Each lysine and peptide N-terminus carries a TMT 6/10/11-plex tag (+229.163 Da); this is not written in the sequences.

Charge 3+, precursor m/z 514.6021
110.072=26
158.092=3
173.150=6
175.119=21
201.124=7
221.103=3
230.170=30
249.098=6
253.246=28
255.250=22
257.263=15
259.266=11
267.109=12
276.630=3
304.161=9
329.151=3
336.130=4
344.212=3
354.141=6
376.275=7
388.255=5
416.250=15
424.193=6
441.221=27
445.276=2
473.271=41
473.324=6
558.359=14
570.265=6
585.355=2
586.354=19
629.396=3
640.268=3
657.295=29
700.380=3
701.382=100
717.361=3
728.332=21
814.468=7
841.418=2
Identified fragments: 175.12 (y1 +R), 304.16 (y2 +E), 441.22 (y3 +H), 570.27 (y4 +E), 657.30 (y5 +S), 329.15 (y5²⁺), 728.33 (y6 +A), 841.42 (y7 +L), 416.25 (b1 +W), 473.27 (b2 +G), 586.35 (b3 +I), 701.38 (b4 +D), 814.47 (b5 +L), 158.09 (y1-NH3), 424.19 (y3-NH3), 276.63 (y4-H2O²⁺), 640.27 (y5-NH3), 388.26 (a1), 445.28 (a2), 558.36 (a3), 249.10 (int EH-H2O), 267.11 (int EH), 336.13 (int SEH-H2O), 354.14 (int SEH), 110.07 (immonium H), 230.17 (whole tag)
Candidates, best first:
1) WGIDLASEHER	firm
Modifications: only the fixed ones
Formula: C65[13C]4H105N18[15N]O21
Calculated mass: 1540.7837 Da
Mass error: +0.5 ppm
Backbone bonds with an ion: 10 of 10
Order not shown by the fragments: none

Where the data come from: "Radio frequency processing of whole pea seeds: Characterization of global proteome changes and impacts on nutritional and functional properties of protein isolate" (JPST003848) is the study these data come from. organism=Lathyrus oleraceus subsp. oleraceus. Conditions of this sample: material: seed protein isolate. Digestion was done with trypsin. The instrument was Q Exactive.